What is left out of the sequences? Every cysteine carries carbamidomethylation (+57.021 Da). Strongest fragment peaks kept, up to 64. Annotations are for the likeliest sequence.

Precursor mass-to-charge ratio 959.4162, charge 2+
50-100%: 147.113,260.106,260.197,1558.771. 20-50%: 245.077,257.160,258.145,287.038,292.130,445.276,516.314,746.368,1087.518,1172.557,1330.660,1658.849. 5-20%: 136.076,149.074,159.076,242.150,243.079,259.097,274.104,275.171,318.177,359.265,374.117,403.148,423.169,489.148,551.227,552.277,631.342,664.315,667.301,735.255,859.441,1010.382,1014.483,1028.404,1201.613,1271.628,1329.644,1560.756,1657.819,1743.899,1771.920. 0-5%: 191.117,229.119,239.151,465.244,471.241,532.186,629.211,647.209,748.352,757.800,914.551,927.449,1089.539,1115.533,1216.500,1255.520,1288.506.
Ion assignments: y1+ (147.113); b2+ (159.076); internal VGT (258.145); b3+ (274.104); internal SFG (292.130); y3+ (318.177); internal DEE (374.117); b4+ (403.148); y4+ (465.244); internal DEED (489.148); b5+ (532.186); y5+ (552.277); b6-H2O+ (629.211); b6+ (647.209); y6+ (667.301); y8+ (927.449); y9+ (1014.483); y10+ (1115.533); y11+ (1172.557); y12+ (1271.628)
Proposed peptides:
1. SADEEDVGTSFIDSFGNK (firm)
Modified residues: none
Elemental formula: C81H120N20O34
Mass error: -5.1 ppm
Explained intensity: 29%
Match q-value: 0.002
Species: Nitrososphaera viennensis
Residues the ladder does not order: S1-A2, F11-I12, G16-N17

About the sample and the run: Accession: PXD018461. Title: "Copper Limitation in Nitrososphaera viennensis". Sample from Nitrososphaera viennensis EN76. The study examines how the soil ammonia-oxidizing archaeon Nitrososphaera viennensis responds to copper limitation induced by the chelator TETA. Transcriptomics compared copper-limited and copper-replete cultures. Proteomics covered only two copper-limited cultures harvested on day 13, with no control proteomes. Sample details: strain: EN76; material: cells; treatment: copper limitation (TETA chelator); time: 13 days; extract: TRIzol protein extract. Enzyme: trypsin. Tandem mass spectra were obtained on Q Exactive Plus. Fragment peaks have been charge-reduced to 1+ wherever their charge could be determined.